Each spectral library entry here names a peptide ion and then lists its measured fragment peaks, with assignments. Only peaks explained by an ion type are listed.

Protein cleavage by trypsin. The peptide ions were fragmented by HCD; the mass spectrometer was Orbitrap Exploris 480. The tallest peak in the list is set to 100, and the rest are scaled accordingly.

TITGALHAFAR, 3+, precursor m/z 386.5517
{110.071, 16} [H immonium]
{120.081, 5} [F immonium]
{175.119, 16} [y1]
{187.144, 100} [a2]
{215.138, 13} [b2]
{230.113, 19} [internal-TGA]
{242.149, 5} [internal-GAL]
{301.163, 14} [y5²⁺]
{357.707, 5} [y6²⁺]
{393.224, 11} [y3]
{421.732, 7} [y8²⁺]
{464.260, 30} [y4]
{472.256, 25} [y9²⁺]
{601.320, 31} [y5]
{714.403, 7} [y6]
Reliability: very strong, 99%